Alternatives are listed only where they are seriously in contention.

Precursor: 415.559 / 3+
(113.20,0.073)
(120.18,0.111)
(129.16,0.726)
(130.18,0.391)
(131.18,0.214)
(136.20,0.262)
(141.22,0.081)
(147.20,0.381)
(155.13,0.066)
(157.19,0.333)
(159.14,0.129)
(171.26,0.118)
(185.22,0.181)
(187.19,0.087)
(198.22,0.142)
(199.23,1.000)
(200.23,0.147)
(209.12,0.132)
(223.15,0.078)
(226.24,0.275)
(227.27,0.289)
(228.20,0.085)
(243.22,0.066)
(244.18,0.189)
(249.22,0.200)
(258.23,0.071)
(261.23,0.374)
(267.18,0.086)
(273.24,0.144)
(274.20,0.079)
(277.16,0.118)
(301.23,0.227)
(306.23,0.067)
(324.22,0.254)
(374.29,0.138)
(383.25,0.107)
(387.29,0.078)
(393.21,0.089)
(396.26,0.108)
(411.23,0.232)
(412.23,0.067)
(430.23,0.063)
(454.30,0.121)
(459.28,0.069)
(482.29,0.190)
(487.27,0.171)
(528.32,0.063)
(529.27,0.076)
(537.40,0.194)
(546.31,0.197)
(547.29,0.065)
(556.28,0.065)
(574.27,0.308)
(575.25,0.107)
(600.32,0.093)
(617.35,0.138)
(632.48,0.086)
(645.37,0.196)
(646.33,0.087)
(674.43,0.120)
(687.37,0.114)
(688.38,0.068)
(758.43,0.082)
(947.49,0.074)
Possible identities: {"LLASGEHYINK": "high, 99%"}
Modifications: none
Chemical formula: C56H89N15O17
Monoisotopic mass: 1243.6561 Da
Explained intensity: 35%
Cleavages seen: 7 of 10
Protein: RNA-binding protein squid (725626, A0A7M7GWU1)
Location: 116-126
Taxon: Apis mellifera
Measured neutral mass: 1243.655 Da
Fragment matches:
  129.16 y1-H2O
  136.20 immonium Y
  147.20 y1
  199.23 a2
  227.27 b2
  243.22 y2-H2O
  244.18 y2-NH3
  261.23 y2
  374.29 y3
  537.40 y4
  674.43 y5
  947.49 y8

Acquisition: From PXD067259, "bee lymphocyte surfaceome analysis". This sample is of Apis mellifera origin. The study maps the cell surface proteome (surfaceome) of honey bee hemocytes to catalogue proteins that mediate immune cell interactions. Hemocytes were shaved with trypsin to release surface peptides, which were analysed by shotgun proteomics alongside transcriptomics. Experimental condition: material: hemocytes; extract: cell-surface tryptic shaving peptides. Digest: trypsin. Mass spectrometer: Orbitrap Exploris 240. Fragmentation method: HCD. Fragment tolerance: 0.5 m/z.